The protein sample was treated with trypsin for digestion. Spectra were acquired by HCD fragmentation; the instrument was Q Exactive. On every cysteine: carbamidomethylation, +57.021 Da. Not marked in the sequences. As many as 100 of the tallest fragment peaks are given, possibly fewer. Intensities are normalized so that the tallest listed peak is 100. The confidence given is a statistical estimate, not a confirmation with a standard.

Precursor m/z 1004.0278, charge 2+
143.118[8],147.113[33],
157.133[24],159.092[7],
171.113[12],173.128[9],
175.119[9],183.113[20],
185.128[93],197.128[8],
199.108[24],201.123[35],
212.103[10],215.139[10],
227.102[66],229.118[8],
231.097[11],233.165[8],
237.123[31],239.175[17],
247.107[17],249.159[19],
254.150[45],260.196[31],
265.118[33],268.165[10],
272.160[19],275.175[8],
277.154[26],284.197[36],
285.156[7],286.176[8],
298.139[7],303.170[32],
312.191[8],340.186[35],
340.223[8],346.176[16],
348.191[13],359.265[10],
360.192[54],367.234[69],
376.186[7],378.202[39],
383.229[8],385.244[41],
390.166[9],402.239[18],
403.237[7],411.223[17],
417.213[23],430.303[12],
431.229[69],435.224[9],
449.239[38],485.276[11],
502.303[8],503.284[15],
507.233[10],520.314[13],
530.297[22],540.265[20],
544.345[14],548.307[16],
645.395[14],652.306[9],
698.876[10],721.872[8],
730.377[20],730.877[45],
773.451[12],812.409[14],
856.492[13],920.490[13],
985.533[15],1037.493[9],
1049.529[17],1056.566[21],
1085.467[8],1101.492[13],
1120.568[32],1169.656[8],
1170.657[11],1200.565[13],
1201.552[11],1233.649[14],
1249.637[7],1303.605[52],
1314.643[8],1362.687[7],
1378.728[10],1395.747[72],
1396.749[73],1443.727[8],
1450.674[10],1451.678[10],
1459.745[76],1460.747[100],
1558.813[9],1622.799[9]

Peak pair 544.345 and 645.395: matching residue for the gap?
Observed difference: 101.050. Matching residue: threonine (T). Residue mass: 101.048.

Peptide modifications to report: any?
Yes. Modification entry: oxidation on M11.

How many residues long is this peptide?
It has 18 residues.

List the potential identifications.
LAVTYPEIAEM(ox)QTNAVIK [almost certain]

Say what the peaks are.
1460.747 → y_13 isotope
185.128 → b_2
1459.745 → y_13
1396.749 → y_13-CH4SO isotope
1395.747 → y_13-CH4SO
367.234 → b_4-H2O
254.150 → internal-AVT-H2O
385.244 → b_4
284.197 → b_3
340.186 → internal-PEI
147.113 → y_1
1120.568 → y_10
260.196 → y_2
157.133 → a_2
530.297 → b_5-H2O
1056.566 → y_10-CH4SO
540.265 → internal-PEIAE
730.377 → y_13++
272.160 → internal-AVT
411.223 → internal-PEIA
1049.529 → y_9
548.307 → b_5
985.533 → y_9-CH4SO
645.395 → y_6
544.345 → y_5
1233.649 → y_11
856.492 → y_8-CH4SO
920.490 → y_8
520.314 → a_5
430.303 → y_4
773.451 → y_7
1170.657 → y_11-CH4SO isotope
359.265 → y_3
1558.813 → y_14-CH4SO
1622.799 → y_14
435.224 → internal-AVTY
390.166 → internal-YPE
1169.656 → y_11-CH4SO
285.156 → internal-NAV

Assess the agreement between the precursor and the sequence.
The theoretical value, m/z 1004.0270, yields a relative error of +0.8 ppm.